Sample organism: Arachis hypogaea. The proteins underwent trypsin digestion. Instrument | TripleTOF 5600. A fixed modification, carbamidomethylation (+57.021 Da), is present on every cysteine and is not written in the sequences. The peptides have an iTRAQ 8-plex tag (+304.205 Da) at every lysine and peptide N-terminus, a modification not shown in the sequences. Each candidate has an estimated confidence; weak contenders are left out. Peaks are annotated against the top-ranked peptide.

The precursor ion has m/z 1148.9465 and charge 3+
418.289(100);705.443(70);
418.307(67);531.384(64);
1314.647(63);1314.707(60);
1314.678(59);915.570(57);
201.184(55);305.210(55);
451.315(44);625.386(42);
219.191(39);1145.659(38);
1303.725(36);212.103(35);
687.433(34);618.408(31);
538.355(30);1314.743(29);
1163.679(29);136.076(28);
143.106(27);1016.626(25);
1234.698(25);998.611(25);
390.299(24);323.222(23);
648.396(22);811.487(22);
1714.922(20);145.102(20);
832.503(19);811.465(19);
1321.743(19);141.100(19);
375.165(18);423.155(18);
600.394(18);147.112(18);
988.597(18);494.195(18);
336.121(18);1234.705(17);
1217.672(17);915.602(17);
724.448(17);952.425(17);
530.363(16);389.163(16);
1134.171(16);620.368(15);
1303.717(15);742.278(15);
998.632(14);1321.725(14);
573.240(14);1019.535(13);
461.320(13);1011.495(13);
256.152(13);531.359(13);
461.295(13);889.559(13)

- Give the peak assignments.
  451.315 y1 +K, 538.355 y2 +S, 625.386 y3 +S, 724.448 y4 +V, 811.487 y5 +S, 1314.678 y9, 418.289 b1 +L, 531.384 b2 +I, 618.408 b3 +S, 705.443 b4 +S, 915.570 b6 +PL, 1016.626 b7 +T, 1163.679 b8 +M[+15.9949], 1234.705 b9 +A, 1321.725 b10 +S, 600.394 b3-H2O, 687.433 b4-H2O, 998.611 b7-H2O, 1145.659 b8-H2O, 1303.725 b10-H2O, 390.299 a1, 212.103 internal-PN, 336.121 internal-YGD, 375.165 internal-PNY, 136.076 immonium Y, 305.210 cleaved tag

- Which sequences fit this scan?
  #1 LISSPLTM[+15.9949]ASYGDVIYVPNYESVSSK (99%)

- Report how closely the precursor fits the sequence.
  The theoretical m/z is 1148.9405, which gives an error of +5.3 ppm.

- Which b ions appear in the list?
  b1, b2, b3, b4, b6, b7, b8, b9 and b10.

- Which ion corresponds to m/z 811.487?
  m/z 811.487, ion y5, the last 5 residues (SVSSK), charge 1+.

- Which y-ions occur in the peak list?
  y1, y2, y3, y4, y5 and y9.